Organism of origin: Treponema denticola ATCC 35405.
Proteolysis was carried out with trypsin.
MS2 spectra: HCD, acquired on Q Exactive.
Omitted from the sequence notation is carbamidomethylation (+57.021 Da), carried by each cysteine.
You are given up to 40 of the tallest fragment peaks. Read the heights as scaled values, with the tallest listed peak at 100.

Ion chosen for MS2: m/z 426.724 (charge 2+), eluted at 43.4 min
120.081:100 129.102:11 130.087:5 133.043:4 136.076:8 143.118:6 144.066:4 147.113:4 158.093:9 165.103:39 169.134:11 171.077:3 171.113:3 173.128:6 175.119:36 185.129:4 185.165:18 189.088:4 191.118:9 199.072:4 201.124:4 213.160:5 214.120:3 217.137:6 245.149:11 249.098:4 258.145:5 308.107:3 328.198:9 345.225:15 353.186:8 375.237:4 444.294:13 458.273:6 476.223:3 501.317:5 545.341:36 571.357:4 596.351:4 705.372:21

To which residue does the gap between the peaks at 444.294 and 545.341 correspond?
The observed gap, 101.047, agrees with the residue mass of threonine (T), 101.048.

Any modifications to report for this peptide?
No reportable modification.

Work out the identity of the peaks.
120.081 (imm F), 133.043 (imm C(cam)), 143.118 (int GL-CO), 158.093 (y1-NH3), 171.113 (int GL), 173.128 (int TV-CO), 175.119 (y1), 201.124 (int TV), 258.145 (int TVG), 308.107 (b2), 328.198 (y3-NH3), 345.225 (y3), 353.186 (y6++), 444.294 (y4), 545.341 (y5), 705.372 (y6)

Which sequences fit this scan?
FCTVGLR
Match probability: 99%
Other possibilities: -

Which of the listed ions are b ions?
b2.

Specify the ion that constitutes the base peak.
m/z 120.081 is imm F: the immonium ion of phenylalanine.

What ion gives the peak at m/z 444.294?
The m/z 444.294 peak is y4, meaning the last 4 residues (VGLR), charge 1+.

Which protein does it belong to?
Lipoprotein, putative (TDE_0833, Q73PG6), residues 315 to 321.